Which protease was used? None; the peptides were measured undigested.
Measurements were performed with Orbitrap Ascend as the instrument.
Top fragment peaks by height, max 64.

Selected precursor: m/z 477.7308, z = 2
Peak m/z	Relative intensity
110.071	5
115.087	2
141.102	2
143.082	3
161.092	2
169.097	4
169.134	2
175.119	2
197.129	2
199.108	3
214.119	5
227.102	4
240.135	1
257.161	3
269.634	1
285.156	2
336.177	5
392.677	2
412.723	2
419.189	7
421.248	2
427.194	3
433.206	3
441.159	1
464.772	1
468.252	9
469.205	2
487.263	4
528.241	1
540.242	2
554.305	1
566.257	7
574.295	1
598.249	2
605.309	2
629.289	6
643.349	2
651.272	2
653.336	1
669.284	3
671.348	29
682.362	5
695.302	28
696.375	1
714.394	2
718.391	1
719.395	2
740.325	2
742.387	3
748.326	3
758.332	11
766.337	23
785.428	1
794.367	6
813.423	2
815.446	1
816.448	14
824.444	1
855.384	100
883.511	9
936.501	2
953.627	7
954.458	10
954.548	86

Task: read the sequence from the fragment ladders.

The precursor is at m/z 477.7308, its charge is 2+, and its neutral mass is 953.447 Da.

y ladder (C-terminus first), start = water + proton (19.018):
y2 161.092: +142.074 = possibly A + A
y4 427.194: +266.102 = a gap consistent with E + H
y5 528.241: +101.047 = T
y6 629.289: +101.048 = T
y7 758.332: +129.043 = E
y8 855.384: +97.052 = P
Remainder from the last y ion to MH+: 99.07 = V

b ladder, read from the N-terminal end, beginning with a proton (1.007):
b2 197.129: +196.122 = a gap consistent with P + V
b 794.367: +597.238 = a gap (residues unknown)
Mass difference, last b ion to MH+ minus H2O: 142.08 = possibly A + A

Together the steps give VPETT{266.102}{142.074}, with each open stretch written as its mass.

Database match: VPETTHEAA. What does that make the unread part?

266.102 Da is HE, whose residues add up to 266.102.
142.074 Da is AA, whose residues add up to 142.074.
Its calculated mass is 953.445 Da, and the precursor gives 953.447.

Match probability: 99%
Ions assigned:
y8+	855.384
int PETTHE	695.302
y7+	758.332
parent+	954.458
int PETTH	566.257
y8-H2O++	419.189
y6+	629.289
b7+	794.367
immonium H	110.071
b8++	433.206
y4+	427.194
y2-H2O+	143.082
int ETTH	469.205
b2+	197.129
a2+	169.134
y2+	161.092
y7-H2O+	740.325
y5+	528.241